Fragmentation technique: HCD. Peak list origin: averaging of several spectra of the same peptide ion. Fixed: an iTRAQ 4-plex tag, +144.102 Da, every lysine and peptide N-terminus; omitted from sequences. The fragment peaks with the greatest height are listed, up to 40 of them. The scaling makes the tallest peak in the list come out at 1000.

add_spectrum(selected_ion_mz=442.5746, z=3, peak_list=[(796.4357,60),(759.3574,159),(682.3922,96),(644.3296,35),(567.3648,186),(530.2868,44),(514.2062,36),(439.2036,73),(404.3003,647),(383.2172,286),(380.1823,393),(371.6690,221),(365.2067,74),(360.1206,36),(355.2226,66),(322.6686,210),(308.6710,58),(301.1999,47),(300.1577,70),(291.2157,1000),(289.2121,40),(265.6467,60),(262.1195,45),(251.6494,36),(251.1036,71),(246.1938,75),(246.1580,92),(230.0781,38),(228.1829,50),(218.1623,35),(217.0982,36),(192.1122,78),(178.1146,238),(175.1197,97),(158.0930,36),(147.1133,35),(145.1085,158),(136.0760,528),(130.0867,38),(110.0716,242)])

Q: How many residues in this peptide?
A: It has 8 residues.

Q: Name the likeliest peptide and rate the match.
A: THFNDYLK (99%)

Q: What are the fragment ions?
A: 291.2157 is y1, 404.3003 is y2, 567.3648 is y3, 682.3922 is y4, 796.4357 is y5, 246.1580 is b1, 383.2172 is b2, 192.1122 is b2++, 530.2868 is b3, 265.6467 is b3++, 644.3296 is b4, 322.6686 is b4++, 759.3574 is b5, 380.1823 is b5++, 365.2067 is b2-H2O, 371.6690 is b5-NH3++, 218.1623 is a1, 355.2226 is a2, 230.0781 is ND internal, 262.1195 is FN internal, 514.2062 is HFND internal, 110.0716 is imm. H, 136.0760 is imm. Y, 145.1085 is tag ion